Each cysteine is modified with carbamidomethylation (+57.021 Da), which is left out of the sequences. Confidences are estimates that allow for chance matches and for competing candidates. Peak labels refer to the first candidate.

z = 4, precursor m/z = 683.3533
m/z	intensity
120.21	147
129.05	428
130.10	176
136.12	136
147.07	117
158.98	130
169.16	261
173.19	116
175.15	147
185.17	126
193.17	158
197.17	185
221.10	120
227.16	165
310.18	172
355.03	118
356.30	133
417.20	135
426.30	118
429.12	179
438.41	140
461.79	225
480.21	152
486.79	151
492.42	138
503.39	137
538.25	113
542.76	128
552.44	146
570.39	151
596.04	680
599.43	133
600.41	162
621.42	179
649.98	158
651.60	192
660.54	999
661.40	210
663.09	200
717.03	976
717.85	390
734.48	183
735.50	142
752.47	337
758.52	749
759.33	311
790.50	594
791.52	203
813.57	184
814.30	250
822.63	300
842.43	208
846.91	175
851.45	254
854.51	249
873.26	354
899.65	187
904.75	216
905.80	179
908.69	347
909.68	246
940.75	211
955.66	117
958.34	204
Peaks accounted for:
- 175.15: y1 +R
- 552.44: y9^2
- 596.04: y10^2 +S
- 717.03: y12^2 +LE
- 790.50: y13^2 +M[Oxidation]
- 854.51: y14^2 +Q
- 940.75: y16^2 +AT
- 752.47: b7
- 851.45: b8 +V
- 461.79: b9^2 +A
- 649.98: b12^2 +TQM[Oxidation]
- 842.43: y7-NH3
- 227.16: b2-NH3
- 734.48: b7-H2O
- 426.30: b8^2 or b4-NH3
- 621.42: b6-H2O or y16-H2O^3
- 660.54: y17^3 or y11^2
Interpretation: ENAKPVIVATQM[Oxidation]LESMIENSRPTR [90%]
Modifications: oxidation on M12
Chemical formula: C114H196N34O39S2
Precursor error: +0.0 ppm
Share of listed intensity explained: 38%
Cleavages seen: 9 of 23
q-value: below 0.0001
Protein match: Pyruvate kinase (pyk, I7GAS3)
Residues: 267-290
Organism: Mycolicibacterium smegmatis
Precursor neutral mass: 2729.384 Da
Order taken from the database: E1-I7, L13-E14, M16-T23

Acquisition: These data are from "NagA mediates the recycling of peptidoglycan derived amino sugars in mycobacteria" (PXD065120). The sample was obtained from Mycolicibacterium smegmatis. Recorded for this sample: material: whole cells; medium: Middlebrook 7H9; time: mid-exponential phase (OD600 0.8); genotype: nagA deletion mutant. Protease for the digest: trypsin. The spectra were recorded on Orbitrap Fusion. Fragment masses are of low resolution, good to about 0.5 m/z.